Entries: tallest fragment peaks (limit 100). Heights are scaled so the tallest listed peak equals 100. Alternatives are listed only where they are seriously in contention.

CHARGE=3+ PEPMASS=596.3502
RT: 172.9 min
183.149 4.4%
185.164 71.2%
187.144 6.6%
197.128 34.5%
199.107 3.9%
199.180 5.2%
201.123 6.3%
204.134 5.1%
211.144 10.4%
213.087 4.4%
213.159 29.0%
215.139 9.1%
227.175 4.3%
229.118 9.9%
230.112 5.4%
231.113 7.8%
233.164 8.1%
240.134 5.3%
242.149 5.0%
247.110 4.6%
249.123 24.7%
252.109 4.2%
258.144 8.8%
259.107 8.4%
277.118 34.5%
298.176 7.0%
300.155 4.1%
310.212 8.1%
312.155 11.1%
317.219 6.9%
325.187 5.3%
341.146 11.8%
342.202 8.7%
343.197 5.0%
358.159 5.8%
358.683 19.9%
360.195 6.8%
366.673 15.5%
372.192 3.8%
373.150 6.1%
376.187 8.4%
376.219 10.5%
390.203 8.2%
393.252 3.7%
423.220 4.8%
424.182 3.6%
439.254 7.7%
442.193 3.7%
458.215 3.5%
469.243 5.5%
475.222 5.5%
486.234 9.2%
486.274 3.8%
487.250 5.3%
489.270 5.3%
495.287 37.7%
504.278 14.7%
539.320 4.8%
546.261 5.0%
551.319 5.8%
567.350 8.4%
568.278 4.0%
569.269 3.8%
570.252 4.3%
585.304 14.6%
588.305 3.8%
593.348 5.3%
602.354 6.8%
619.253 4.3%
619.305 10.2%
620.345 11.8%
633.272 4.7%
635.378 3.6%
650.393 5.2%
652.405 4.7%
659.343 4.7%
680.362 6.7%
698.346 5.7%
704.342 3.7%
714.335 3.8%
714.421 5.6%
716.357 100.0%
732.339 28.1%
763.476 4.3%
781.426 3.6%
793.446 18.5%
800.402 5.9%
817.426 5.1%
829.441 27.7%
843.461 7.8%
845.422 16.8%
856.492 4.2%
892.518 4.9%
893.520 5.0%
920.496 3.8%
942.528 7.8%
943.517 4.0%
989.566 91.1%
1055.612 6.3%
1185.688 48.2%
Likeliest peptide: LVEFLPVPVIEKFEK
Conf.: 0.99
Alternative assignments: -
Modified residues: none | Molecular formula: C88H139N17O22 | Error: +0.4 ppm | Bond coverage: 10 of 14 | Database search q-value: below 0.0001 | From protein: Probable glycine dehydrogenase (decarboxylating) subunit 2 (gcvPB, Q8KAN3) | Organism: Chlorobaculum tepidum
Peak identities: {"185.164": "a2", "213.159": "b2", "258.144": "y2-H2O", "310.212": "internal LPV", "342.202": "b3", "372.192": "internal EFL-H2O", "376.187": "internal VEF", "390.203": "internal EFL", "393.252": "internal PVPV", "423.220": "y3", "439.254": "internal PVIE", "489.270": "b4", "495.287": "y8++", "551.319": "y4", "567.350": "internal PVIEK", "593.348": "y10++", "602.354": "b5", "635.378": "internal PVPVIE", "680.362": "y5", "714.421": "y12-H2O++", "793.446": "y6", "892.518": "y7", "893.520": "y7 iso1", "989.566": "y8", "1185.688": "y10"}

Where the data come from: Species: Chlorobaculum tepidum TLS. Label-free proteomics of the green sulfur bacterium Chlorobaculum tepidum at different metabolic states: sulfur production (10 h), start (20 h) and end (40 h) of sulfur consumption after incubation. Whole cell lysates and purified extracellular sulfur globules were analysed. Digestion of the proteins employed trypsin. Fragmentation mode: HCD.